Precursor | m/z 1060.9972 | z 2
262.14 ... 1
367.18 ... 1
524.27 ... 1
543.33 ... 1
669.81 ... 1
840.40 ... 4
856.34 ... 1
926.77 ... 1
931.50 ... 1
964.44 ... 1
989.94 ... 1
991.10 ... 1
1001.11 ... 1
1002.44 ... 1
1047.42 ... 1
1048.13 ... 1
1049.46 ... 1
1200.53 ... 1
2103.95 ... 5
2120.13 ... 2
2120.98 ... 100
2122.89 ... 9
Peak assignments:
mz,ion
262.14,y(2) +DK
524.27,y(4) +VY
840.40,y(7) +GMQ
669.81,b(12)++
2120.98,precursor
Rank 1: KANSYMLNDMLGMQVYDK
Estimated probability: 0.60
Observed mass: 2119.980 Da

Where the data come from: The sample under study is from Caulobacter vibrioides NA1000. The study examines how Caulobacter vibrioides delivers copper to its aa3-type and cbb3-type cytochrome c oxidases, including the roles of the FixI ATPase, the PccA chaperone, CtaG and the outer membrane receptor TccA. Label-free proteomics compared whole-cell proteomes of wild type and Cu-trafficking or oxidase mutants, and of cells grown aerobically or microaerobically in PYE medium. Recorded for this sample: strain: NA1000; material: whole cells. Protease used: trypsin. The data come from timsTOF Pro.